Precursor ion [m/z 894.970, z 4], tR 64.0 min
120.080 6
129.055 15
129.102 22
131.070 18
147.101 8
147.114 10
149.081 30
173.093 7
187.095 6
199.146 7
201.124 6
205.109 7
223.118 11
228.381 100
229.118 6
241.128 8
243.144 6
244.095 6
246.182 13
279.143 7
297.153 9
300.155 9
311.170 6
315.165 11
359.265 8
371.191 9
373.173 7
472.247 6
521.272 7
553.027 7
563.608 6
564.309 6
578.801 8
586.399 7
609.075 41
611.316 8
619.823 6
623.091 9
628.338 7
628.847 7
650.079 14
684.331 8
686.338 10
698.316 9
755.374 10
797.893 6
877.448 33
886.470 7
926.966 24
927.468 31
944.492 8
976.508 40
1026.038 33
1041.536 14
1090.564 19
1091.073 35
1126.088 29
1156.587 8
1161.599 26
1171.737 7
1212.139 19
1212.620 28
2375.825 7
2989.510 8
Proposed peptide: GGKTVNELQNLTAAEVVVPRDQTPDENDQVIVK [99%]
Molecular formula: C152H254N44O55; Backbone bonds with an ion: 17 of 32; Precursor neutral mass: 3575.851 Da
Identified fragments: y1-H2O at 129.10; y1 at 147.11; int(TA) at 173.09; int(VV) at 199.15; int(TV) at 201.12; int(EV) at 229.12; b3 at 243.14; int(NE) at 244.10; y2 at 246.18; int(AEV) at 300.16; int(TVN) at 315.17; y3 at 359.27; int(ELQ) at 371.19; int(TAAE) at 373.17; b10^2+ at 521.27; y10^2+ at 578.80; y5 at 586.40; b12-NH3^2+ at 619.82; b12^2+ at 628.34; b7 at 686.34; b15-NH3^2+ at 755.37; y15^2+ at 877.45; y16^2+ at 926.97; y8-NH3 at 927.47; y8 at 944.49; y17^2+ at 976.51; y18^2+ at 1026.04; b10 at 1041.54; y19^2+ at 1090.56; y19^2+ isotope at 1091.07; y20^2+ at 1126.09; y10 at 1156.59; y21^2+ at 1161.60; y22^2+ at 1212.14

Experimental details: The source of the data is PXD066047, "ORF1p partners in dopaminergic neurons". Organisms in this study: Homo sapiens and Mus musculus. Experimental condition: material: differentiated dopaminergic neurons. The digesting enzyme was trypsin. The instrument in this experiment was Orbitrap Exploris 480; ions were fragmented by HCD.